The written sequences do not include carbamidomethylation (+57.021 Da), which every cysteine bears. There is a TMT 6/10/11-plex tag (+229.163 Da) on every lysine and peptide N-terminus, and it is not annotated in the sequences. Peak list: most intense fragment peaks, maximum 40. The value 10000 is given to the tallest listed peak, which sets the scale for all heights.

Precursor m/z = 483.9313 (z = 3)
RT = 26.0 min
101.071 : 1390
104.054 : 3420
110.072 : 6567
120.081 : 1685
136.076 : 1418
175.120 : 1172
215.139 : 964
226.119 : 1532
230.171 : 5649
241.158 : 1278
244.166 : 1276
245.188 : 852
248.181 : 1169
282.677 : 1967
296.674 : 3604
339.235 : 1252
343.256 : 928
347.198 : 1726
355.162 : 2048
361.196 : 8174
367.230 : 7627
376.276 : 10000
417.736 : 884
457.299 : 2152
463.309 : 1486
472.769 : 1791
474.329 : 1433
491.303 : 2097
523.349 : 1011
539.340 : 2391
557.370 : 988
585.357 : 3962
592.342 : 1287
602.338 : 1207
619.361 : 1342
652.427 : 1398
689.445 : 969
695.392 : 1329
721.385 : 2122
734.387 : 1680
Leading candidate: LNQMDQDK (99%)
Modifications: only the fixed ones
Theoretical neutral mass: 1448.7699 Da
Backbone bonds with an ion: 7 of 7
Ion assignments:
| m/z | ion |
|---|---|
| 376.28 | y1 |
| 230.17 | cleaved tag |
| 585.36 | b3 |
| 104.05 | Imm-M |
| 457.30 | b2 |
| 491.30 | y2 |
| 734.39 | y4 |
| 101.07 | Imm-Q |
| 619.36 | y3 |
| 602.34 | y3-NH3 |
| 557.37 | a3 |
| 343.26 | b1 |

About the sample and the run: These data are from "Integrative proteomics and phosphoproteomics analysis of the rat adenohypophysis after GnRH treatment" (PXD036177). Organism of origin: Rattus norvegicus. Adenohypophysis lysed in 8 M urea, reduced, alkylated, trypsin digested, TMT labelled, high-pH reverse-phase fractionated, IMAC phosphopeptide enrichment; EASY-nLC 1200 nanoLC coupled to Q Exactive HF-X, DDA, MaxQuant. The sample: material: adenohypophysis; multiplexed conditions: negative control and GnRH (gonadorelin) treated. The proteins were cleaved with trypsin. Fragmentation used: HCD.